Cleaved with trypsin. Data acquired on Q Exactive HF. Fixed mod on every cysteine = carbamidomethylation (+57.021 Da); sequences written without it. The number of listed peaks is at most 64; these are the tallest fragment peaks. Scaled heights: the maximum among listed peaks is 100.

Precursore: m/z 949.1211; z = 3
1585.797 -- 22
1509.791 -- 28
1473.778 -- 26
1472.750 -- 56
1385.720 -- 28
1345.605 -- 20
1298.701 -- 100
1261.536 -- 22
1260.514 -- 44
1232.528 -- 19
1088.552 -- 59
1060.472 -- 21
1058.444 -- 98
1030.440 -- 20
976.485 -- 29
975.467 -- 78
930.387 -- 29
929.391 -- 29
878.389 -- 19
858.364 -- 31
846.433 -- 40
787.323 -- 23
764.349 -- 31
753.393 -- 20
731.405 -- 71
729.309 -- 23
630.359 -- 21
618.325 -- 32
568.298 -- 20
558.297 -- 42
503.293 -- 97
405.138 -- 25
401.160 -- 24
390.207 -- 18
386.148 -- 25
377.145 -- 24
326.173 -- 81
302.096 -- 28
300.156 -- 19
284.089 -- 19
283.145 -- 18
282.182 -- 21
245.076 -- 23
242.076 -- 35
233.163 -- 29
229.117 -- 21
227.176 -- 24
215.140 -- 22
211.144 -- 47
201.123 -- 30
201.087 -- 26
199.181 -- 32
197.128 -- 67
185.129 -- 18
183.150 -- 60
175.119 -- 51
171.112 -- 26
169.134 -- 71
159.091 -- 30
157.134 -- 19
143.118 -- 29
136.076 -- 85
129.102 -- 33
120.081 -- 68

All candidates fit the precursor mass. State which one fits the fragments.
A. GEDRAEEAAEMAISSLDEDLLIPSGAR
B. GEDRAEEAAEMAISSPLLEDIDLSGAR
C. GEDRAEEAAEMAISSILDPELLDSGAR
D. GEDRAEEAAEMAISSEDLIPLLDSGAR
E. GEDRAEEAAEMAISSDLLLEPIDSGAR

B; GEDRAEEAAEMAISSPLLEDIDLSGAR.

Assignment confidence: very high
Peak annotations:
ion	m/z
y1	175.119
b3-18	284.089
b3	302.096
y4	390.207
y5	503.293
int PLLED	568.298
y6	618.325
y7	731.405
b7	787.323
y8	846.433
b8	858.364
b9	929.391
b9 M+1	930.387
y9	975.467
a10	1030.440
b10	1058.444
y10	1088.552
b12	1260.514
y12	1298.701
y13	1385.720
y14	1472.750